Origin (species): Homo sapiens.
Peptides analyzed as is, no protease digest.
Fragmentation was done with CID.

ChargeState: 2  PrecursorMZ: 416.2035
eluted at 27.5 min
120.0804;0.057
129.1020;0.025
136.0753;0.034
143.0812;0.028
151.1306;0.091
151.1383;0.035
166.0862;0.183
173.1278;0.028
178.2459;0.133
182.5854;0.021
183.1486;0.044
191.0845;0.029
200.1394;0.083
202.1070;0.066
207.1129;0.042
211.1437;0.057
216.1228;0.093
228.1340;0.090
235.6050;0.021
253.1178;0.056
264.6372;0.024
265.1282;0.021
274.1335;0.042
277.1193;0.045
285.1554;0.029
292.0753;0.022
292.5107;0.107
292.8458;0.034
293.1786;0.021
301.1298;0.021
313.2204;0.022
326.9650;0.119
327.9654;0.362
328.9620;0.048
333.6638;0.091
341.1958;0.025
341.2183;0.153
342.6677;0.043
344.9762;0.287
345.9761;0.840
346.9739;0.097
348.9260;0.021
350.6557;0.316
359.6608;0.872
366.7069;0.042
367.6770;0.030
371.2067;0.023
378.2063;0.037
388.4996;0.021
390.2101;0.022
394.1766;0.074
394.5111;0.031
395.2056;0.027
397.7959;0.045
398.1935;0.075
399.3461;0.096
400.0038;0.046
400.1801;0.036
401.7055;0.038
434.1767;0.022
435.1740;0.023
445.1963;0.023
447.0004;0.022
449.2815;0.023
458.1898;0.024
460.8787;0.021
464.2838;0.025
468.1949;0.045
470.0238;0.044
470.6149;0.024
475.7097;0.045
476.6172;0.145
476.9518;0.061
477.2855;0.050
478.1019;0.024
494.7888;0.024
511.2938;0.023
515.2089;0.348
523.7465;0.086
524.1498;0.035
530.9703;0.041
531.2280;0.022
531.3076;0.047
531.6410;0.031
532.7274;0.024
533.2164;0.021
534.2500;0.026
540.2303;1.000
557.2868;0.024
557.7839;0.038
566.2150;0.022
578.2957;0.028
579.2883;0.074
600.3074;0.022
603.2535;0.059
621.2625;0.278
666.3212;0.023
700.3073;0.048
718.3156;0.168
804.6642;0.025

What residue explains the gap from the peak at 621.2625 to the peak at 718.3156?
Observed difference: 97.0531. Matching residue: proline (P). Residue mass: 97.0528.

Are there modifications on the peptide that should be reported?
None to report.

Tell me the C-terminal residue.
Phenylalanine, F.

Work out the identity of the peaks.
120.0804 is Imm-F, 166.0862 is y1, 183.1486 is a2, 211.1437 is b2, 253.1178 is y2, 333.6638 is b7²⁺, 350.6557 is y7-H2O²⁺, 359.6608 is y7²⁺, 579.2883 is b6, 603.2535 is y6-H2O, 621.2625 is y6, 666.3212 is b7, 700.3073 is y7-H2O, 718.3156 is y7

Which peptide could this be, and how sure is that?
LPGSSHSF (0.90)

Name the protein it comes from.
RNA polymerase II-associated protein 1 (RPAP1, Q9BWH6), residues 197 to 204.

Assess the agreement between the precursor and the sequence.
The deviation from the calculated m/z of 416.2034 is +0.2 ppm.